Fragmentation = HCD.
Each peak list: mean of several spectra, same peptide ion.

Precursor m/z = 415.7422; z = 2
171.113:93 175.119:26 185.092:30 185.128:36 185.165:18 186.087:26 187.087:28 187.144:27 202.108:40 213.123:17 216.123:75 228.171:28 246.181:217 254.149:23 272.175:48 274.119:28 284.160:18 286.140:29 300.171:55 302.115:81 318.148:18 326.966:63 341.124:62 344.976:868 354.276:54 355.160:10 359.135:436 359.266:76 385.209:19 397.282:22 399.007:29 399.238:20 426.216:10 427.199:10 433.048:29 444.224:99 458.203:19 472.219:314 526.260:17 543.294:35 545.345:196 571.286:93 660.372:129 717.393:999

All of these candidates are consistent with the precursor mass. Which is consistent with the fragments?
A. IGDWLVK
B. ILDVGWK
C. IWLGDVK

IGDWLVK, listed as A.

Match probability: 99%
Peaks accounted for: 171.11: b2, 228.17: y2-H2O, 246.18: y2, 272.18: internal-WL-CO, 274.12: internal-DW-CO, 286.14: b3, 300.17: internal-WL, 302.12: internal-DW, 359.14: internal-GDW, 359.27: y3, 399.24: internal-WLV, 444.22: a4, 472.22: b4, 545.35: y4, 660.37: y5, 717.39: y6